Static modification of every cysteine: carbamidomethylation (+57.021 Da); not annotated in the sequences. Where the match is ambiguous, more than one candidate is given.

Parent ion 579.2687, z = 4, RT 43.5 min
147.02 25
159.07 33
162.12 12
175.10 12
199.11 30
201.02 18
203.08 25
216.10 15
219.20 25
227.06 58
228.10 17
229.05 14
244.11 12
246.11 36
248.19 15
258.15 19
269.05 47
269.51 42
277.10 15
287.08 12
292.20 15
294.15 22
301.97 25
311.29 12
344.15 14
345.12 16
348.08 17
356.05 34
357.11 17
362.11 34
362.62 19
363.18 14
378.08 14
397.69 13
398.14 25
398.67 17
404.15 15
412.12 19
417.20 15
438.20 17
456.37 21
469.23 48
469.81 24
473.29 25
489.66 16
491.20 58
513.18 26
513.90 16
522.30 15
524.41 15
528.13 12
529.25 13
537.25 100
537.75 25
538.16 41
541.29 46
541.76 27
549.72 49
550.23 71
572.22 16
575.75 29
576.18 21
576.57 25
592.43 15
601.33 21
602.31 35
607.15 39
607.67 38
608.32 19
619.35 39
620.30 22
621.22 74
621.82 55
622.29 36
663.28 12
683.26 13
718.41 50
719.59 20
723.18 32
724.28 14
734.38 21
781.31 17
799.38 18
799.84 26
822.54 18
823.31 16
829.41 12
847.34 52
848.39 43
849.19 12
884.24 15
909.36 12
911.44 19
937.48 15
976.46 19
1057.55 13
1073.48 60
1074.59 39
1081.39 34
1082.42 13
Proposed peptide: HRQDWVDSGCPEEVQSKEK [99%]
PTMs: only the fixed ones
Elemental formula: C96H148N30O35S
Mass error: +0.6 ppm
Share of listed intensity explained: 37%
Species: Mus musculus
Measured neutral mass: 2313.046 Da
Order not fixed by the main ion series: H1-R2, Q3-D4, V6-D7, S8-G9, K17-E18
Peaks accounted for: {"b4+ or y9++": 537.25, "b10++": 621.22, "y9+": 1073.48, "y4+": 491.20, "y7+": 847.34, "y6+": 718.41, "b7++": 469.23, "b4++": 269.05, "b9++": 541.29, "y9+ isotope": 1074.59, "y5+": 619.35, "y4++": 246.11, "b9+": 1081.39, "b5++": 362.11, "imm. W": 159.07, "b5+": 723.18, "y1+": 147.02, "b2+": 294.15, "b12++": 734.38, "y6+ isotope": 719.59, "y8+": 976.46, "b2-NH3+": 277.10, "b7+": 937.48, "y3+": 404.15, "b5+ isotope": 724.28, "b9+ isotope": 1082.42, "y7-H2O+": 829.41}

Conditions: The sample material stems from Mus musculus. The protease used was trypsin. Expect fragment mass errors of up to 0.5 m/z.